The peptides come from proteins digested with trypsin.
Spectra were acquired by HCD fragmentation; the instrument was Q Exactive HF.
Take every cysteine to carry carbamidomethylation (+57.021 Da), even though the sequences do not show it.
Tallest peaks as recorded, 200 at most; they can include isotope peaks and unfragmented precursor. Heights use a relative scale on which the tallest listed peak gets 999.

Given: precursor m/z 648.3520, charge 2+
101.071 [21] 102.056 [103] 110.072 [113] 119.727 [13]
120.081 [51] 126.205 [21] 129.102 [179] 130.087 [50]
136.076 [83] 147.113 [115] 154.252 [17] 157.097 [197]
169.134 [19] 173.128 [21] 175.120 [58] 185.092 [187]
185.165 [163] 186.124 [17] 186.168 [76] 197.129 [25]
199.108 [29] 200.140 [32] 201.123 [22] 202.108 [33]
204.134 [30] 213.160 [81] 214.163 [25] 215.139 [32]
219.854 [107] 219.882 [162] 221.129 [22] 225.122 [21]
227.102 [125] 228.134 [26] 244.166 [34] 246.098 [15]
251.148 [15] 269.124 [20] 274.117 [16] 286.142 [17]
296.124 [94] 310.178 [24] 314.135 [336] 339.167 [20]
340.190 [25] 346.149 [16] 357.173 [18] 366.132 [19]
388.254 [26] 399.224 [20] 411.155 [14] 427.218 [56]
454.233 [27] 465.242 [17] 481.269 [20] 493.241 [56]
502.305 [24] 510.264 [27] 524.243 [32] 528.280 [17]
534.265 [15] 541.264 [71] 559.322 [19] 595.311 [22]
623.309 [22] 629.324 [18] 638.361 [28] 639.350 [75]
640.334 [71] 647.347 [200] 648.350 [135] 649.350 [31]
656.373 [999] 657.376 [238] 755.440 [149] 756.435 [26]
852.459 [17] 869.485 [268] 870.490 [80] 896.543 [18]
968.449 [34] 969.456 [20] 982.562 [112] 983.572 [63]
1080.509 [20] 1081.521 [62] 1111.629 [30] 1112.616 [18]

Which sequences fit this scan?
SPELNVPGNAGLK
How sure: 98%

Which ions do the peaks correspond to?
Imm-E 102.056, y1-H2O 129.102, y1-NH3 130.087, y1 147.113, a2 157.097, internal VP-CO 169.134, b2 185.092, internal VP 197.129, internal PE-CO 199.108, internal LN-CO 200.140, internal PE 227.102, internal LN 228.134, internal PGN 269.124, a3 286.142, b3-H2O 296.124, b3 314.135, internal PEL 340.190, y4 388.254, a4 399.224, b4 427.218, internal PELN 454.233, y5 502.305, internal PGNAGL 510.264, b5-NH3 524.243, b5 541.264, y6 559.322, b6-NH3 623.309, prec-H2O^2 639.350, b6 640.334, prec^2 648.350, y7 656.373, y7+i 657.376, y8 755.440, y9-NH3 852.459, y9 869.485, y9+i 870.490, y10 982.562, y10+i 983.572, y11 1111.629